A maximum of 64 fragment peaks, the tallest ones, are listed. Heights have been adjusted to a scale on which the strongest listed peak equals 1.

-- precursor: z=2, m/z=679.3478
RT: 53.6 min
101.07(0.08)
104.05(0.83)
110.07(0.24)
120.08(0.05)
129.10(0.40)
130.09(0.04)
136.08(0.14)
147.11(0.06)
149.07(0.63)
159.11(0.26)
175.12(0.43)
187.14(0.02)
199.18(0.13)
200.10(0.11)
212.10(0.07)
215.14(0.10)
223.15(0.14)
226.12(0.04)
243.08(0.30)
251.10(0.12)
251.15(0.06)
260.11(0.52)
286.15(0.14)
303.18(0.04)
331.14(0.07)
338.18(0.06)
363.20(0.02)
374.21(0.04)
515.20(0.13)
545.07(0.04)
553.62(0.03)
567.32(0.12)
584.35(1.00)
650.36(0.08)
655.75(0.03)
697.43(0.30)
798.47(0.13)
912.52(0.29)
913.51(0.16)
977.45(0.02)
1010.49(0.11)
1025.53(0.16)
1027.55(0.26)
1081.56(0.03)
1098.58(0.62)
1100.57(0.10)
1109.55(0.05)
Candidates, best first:
  MQADNTLPLAQR, probability 0.99
Molecular formula: C56H96N18O19S | Theoretical neutral mass: 1356.6820 Da | Error: -0.7 ppm | Matched intensity: 62% | Bonds covered: 9 of 11 | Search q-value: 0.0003 | Measured neutral mass: 1356.681 Da | Order not fixed by the main ion series: M1-Q2, P8-L9
Peak identities:
* 584.35 = y5+
* 104.05 = Imm-M
* 1098.58 = y10+
* 260.11 = b2+
* 175.12 = y1+
* 243.08 = b2-NH3+
* 697.43 = y6+
* 912.52 = y8+
* 1027.55 = y9+
* 286.15 = y2-NH3+
* 798.47 = y7+
* 567.32 = y5-NH3+
* 200.10 = int(QA)
* 215.14 = int(TL)
* 101.07 = Imm-Q
* 331.14 = b3+
* 374.21 = y3+
* 303.18 = y2+
* 1081.56 = y10-NH3+
* 187.14 = int(TL-CO)

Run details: Organism of origin: Arabidopsis thaliana. Proteolysis: trypsin. The instrument in this experiment was Q Exactive.